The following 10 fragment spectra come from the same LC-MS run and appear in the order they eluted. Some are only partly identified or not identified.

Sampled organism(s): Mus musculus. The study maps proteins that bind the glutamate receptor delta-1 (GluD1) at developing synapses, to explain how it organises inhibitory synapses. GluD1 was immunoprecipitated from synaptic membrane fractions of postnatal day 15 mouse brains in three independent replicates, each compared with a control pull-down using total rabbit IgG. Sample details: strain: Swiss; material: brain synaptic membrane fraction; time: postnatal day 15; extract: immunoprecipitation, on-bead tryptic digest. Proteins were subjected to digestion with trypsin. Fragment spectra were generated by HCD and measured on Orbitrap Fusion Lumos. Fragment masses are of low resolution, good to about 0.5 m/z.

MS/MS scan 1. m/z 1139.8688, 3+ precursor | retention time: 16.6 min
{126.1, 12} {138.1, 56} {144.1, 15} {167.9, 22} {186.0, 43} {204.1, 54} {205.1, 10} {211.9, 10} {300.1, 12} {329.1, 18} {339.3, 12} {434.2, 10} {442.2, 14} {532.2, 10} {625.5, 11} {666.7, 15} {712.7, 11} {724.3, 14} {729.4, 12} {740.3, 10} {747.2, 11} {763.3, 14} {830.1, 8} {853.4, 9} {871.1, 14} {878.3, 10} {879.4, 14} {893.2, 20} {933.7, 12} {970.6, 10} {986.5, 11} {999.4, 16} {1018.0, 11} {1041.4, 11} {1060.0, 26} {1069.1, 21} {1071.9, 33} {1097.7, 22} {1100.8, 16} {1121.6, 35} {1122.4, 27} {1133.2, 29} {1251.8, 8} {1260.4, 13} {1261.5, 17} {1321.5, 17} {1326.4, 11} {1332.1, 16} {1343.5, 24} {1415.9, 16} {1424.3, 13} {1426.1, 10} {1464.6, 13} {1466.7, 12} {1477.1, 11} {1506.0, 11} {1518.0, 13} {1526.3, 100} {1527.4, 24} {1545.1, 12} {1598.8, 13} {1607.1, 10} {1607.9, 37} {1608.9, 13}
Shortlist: unidentified

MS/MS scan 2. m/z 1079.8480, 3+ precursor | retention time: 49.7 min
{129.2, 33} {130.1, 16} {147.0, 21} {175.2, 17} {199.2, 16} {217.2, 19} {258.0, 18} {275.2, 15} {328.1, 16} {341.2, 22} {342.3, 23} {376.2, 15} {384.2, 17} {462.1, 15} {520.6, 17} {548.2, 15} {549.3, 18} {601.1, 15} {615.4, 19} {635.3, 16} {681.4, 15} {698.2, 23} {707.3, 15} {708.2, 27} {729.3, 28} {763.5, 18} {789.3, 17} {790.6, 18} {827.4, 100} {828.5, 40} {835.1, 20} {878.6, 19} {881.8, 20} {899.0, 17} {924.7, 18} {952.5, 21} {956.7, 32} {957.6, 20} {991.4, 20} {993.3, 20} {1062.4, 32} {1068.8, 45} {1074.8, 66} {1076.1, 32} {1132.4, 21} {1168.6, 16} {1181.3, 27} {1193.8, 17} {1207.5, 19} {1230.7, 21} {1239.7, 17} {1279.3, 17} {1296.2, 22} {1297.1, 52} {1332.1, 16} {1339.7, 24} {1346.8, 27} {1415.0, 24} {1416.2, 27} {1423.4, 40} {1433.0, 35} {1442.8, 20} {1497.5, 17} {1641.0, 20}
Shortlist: {"M[Oxidation]NNGDVDLTNDRYSMVGGNLVINNPDKQK": "highly likely"}
Matched peaks:
1074.8 → y19++
129.2 → y1-H2O
956.7 → y8
1062.4 → a10
729.3 → y6
1339.7 → y12
1296.2 → y23++
147.0 → y1
957.6 → y8 isotope
217.2 → b4++
615.4 → y5
258.0 → y2-NH3
1168.6 → y10
681.4 → b12++
548.2 → b5
275.2 → y2
376.2 → b3

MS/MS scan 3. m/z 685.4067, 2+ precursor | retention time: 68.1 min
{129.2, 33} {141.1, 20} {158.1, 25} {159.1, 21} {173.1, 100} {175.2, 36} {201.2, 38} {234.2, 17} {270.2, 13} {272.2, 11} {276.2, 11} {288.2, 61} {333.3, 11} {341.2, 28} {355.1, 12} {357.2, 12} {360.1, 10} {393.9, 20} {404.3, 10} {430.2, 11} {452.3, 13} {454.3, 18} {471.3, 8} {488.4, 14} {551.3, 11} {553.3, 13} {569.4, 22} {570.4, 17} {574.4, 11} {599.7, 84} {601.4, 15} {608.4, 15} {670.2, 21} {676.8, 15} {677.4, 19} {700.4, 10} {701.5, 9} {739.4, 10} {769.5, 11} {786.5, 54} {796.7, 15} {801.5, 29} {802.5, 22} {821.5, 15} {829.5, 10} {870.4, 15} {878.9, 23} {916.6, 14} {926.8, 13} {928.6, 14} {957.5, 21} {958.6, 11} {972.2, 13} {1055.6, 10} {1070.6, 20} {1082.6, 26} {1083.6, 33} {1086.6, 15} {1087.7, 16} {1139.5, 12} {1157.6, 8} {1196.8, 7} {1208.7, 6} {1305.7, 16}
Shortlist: {"LWGLEAQKRLR": "more likely than not"}
Matched peaks:
288.2 → y2
175.2 → y1
1082.6 → b9
158.1 → y1-NH3
159.1 → Imm-W
1070.6 → y9
270.2 → y2-H2O
452.3 → b4-H2O
357.2 → b3
272.2 → a2
700.4 → y5

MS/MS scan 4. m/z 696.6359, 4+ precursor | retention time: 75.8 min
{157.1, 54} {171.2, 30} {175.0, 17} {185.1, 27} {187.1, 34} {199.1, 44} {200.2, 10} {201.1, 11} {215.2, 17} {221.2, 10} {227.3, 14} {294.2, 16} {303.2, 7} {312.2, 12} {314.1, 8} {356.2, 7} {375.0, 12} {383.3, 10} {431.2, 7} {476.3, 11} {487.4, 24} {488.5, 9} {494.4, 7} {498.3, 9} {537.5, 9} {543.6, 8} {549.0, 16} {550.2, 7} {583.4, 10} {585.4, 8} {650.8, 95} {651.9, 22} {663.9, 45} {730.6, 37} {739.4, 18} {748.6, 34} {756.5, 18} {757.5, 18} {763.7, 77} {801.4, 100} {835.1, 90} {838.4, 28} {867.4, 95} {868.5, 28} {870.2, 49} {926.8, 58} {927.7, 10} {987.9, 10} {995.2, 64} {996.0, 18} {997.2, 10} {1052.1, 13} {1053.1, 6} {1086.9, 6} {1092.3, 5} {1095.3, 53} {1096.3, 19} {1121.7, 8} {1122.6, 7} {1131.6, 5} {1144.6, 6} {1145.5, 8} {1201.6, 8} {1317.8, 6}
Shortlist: {"ALPTLVSLHLQDNAVDRLAPGDLAGAR": "almost certain"}
Matched peaks:
801.4 → y23+++
867.4 → y25+++
835.1 → y24+++
763.7 → y22+++
995.2 → y19++
926.8 → y18++
157.1 → a2 or y1-H2O
1095.3 → y21++
870.2 → y17++
663.9 → y19+++
730.6 → y21+++
748.6 → y15++
185.1 → b2
487.4 → y5
756.5 → y8
739.4 → y8-NH3 or y15-H2O++
175.0 → y1
549.0 → y11++
383.3 → b4
488.5 → y5 isotope
585.4 → y6-NH3
1201.6 → y23++
356.2 → y4-H2O
303.2 → y3
1144.6 → y22++

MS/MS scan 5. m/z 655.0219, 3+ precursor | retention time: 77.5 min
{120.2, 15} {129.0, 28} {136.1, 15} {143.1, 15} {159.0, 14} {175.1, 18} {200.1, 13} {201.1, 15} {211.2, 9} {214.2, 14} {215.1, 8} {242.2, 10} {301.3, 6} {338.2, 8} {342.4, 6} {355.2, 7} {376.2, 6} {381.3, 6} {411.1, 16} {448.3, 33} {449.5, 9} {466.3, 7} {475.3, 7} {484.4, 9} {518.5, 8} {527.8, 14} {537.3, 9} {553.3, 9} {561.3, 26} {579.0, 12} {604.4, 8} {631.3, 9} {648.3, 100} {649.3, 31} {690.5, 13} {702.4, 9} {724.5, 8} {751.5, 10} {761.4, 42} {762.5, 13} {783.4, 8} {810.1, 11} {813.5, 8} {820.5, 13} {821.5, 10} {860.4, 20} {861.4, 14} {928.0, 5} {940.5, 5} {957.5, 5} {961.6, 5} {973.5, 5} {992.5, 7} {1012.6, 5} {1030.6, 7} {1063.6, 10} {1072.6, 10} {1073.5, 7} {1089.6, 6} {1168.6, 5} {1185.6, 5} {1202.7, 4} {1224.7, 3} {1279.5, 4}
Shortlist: {"QLLEKEFSNLISLGTDR": "almost certain"}
Matched peaks:
648.3 → y6
761.4 → y7
448.3 → y4
649.3 → y6 isotope
561.3 → y5
175.1 → y1
120.2 → Imm-F
214.2 → a2
762.5 → y7 isotope
1072.6 → b9-NH3
242.2 → b2
484.4 → b4
449.5 → y4 isotope
537.3 → y14+++ or b9-NH3++
631.3 → y6-NH3
724.5 → b6-NH3
338.2 → b3-NH3
355.2 → b3
466.3 → b4-H2O
1073.5 → b9-NH3 isotope
1089.6 → b9
381.3 → y7++
1185.6 → b10-NH3
957.5 → b8-H2O
1202.7 → b10

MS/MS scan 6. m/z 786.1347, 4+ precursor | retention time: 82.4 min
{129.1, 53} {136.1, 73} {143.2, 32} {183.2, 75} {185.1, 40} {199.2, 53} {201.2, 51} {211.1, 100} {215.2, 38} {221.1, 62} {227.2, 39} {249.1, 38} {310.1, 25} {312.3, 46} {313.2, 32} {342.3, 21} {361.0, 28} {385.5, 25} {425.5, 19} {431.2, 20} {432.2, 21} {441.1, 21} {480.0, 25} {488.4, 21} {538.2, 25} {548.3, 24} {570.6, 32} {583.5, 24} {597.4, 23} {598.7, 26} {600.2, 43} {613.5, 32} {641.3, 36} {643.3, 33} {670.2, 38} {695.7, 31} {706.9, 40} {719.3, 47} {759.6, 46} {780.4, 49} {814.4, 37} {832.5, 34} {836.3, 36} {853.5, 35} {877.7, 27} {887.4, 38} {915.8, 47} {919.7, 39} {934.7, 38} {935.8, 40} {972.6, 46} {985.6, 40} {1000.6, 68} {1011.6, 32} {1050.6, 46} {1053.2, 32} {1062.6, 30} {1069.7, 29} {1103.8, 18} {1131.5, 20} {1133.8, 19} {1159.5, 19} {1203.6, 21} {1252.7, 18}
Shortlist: {"WLPGSQEQDVTWYDPSSTEVTPQLHIK": "more likely than not"}
Matched peaks:
136.1 → Imm-Y
129.1 → y1-H2O
199.2 → y3++ or b3++
719.3 → y13++
935.8 → y8
836.3 → y7
853.5 → b14++
480.0 → y13+++
583.5 → y10++
1103.8 → b19++
1252.7 → y11

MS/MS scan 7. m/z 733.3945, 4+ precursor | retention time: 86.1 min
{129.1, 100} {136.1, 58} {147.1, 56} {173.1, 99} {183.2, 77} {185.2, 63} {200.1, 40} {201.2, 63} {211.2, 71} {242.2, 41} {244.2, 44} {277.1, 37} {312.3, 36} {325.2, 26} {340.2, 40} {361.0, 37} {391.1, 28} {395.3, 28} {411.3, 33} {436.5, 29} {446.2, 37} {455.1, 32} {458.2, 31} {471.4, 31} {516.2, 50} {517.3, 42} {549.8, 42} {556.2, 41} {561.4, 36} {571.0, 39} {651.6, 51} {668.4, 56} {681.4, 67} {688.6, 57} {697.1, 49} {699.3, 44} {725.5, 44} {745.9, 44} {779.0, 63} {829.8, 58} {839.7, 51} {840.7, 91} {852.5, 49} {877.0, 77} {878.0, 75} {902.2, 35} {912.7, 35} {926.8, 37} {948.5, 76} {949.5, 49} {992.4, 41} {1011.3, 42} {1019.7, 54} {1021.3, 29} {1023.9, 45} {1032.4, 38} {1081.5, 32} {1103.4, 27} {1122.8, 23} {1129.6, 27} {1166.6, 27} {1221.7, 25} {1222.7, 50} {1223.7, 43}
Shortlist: no confident match

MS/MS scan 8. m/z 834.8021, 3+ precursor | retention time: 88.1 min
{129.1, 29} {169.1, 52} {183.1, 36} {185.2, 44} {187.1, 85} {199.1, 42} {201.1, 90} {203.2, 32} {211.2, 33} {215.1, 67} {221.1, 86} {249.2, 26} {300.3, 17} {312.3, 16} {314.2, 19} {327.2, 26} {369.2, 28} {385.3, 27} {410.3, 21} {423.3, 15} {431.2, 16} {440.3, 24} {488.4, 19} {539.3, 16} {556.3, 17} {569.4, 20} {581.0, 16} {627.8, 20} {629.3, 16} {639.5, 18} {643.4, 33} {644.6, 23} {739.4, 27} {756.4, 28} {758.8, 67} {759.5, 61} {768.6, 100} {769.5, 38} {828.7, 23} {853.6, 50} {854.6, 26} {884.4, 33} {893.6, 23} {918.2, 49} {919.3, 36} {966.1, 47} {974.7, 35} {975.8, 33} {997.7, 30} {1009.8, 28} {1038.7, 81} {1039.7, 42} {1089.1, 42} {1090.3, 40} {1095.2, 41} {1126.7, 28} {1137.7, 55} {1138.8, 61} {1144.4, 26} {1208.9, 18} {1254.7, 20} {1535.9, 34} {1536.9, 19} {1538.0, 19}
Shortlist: {"EVPTGALEGLPALKELQLSGNPLR": "almost certain"}
Matched peaks:
768.6 → y14++
201.1 → a2
1038.7 → y20++
1137.7 → y22++
853.6 → y16++
918.2 → y17++
1089.1 → y21++
974.7 → y18++
1535.9 → y14
211.2 → b2-H2O
643.4 → y6
884.4 → y8
997.7 → y9
756.4 → y7
1126.7 → y10
739.4 → y7-NH3
385.3 → y3
1254.7 → y11
569.4 → y16+++
627.8 → y11++
1536.9 → y14 isotope
556.3 → y5
539.3 → y5-NH3

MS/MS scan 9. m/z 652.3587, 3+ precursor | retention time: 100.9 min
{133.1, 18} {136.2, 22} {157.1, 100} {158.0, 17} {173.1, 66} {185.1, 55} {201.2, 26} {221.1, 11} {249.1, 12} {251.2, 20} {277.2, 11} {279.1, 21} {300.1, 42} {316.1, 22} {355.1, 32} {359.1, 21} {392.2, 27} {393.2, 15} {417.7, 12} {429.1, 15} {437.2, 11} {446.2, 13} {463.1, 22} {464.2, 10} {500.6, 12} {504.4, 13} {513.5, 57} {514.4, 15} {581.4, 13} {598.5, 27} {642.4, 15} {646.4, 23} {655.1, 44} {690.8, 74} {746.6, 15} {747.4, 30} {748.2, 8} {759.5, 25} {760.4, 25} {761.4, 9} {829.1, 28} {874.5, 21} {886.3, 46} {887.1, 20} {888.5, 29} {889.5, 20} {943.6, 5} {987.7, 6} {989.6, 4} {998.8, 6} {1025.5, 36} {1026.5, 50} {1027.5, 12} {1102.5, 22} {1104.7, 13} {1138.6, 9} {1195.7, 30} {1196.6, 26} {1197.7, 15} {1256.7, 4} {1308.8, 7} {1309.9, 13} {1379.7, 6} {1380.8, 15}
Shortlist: no confident match

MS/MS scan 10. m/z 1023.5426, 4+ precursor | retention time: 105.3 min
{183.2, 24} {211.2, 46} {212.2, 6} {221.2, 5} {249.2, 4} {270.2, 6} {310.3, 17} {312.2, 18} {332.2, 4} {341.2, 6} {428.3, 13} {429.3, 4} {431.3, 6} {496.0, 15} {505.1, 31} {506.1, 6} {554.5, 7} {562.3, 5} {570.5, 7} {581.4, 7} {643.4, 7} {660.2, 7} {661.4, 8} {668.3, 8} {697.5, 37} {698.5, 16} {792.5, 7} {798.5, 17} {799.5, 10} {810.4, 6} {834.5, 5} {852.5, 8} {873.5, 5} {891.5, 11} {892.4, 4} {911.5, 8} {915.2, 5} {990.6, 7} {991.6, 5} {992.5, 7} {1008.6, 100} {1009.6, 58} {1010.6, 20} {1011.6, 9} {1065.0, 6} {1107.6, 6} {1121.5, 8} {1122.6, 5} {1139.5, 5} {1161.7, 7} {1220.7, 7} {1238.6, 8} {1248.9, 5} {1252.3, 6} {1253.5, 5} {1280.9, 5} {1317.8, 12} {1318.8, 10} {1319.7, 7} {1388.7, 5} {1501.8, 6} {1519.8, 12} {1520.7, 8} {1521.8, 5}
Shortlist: no confident match